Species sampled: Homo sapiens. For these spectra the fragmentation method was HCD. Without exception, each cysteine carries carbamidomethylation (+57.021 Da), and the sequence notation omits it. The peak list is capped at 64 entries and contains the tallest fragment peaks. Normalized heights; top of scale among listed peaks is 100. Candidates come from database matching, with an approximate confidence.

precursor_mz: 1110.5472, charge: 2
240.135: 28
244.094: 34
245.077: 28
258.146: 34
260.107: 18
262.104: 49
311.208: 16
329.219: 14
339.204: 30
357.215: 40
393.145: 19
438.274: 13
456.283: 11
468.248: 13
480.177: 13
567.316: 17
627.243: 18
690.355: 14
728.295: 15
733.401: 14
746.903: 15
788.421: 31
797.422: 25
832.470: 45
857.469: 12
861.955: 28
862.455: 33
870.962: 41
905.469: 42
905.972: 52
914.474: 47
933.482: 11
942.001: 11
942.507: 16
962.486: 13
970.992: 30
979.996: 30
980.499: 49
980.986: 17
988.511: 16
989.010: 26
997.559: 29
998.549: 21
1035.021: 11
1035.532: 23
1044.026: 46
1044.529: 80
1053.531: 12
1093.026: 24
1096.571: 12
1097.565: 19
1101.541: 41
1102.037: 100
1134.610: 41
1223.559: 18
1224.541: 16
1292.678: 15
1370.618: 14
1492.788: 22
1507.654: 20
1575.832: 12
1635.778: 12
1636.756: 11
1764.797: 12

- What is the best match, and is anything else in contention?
  1. VGTVVEKHFHGTSLTFSMQD: 0.99

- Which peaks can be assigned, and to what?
    262.10 y2 +QD
  393.15 y3 +M
  480.18 y4 +S
  627.24 y5 +F
  728.30 y6 +T
  1223.56 y11
  1370.62 y12 +F
  1507.65 y13 +H
  1635.78 y14 +K
  1764.80 y15 +E
  258.15 b3 +VGT
  357.22 b4 +V
  456.28 b5 +V
  997.56 b9
  1134.61 b10 +H
  1292.68 b12 +GT
  690.36 b13^2 +S
  1492.79 b14 +L
  746.90 b14^2
  797.42 b15^2 +T
  870.96 b16^2 +F
  914.47 b17^2 +S
  980.00 b18^2 +M
  1044.03 b19^2 +Q
  244.09 y2-H2O
  245.08 y2-NH3
  240.14 b3-H2O
  339.20 b4-H2O
  438.27 b5-H2O
  567.32 b6-H2O
  832.47 b8-H2O
  1575.83 b15-H2O
  788.42 b15-H2O^2
  861.96 b16-H2O^2
  862.46 b16-NH3^2
  905.47 b17-H2O^2
  905.97 b17-NH3^2
  970.99 b18-H2O^2
  1035.02 b19-H2O^2
  329.22 a4
  1101.54 precursor-H2O^2
  1102.04 precursor-NH3^2
  260.11 internal-MQ
  980.50 b18^2 isotope
  1044.53 b19^2 isotope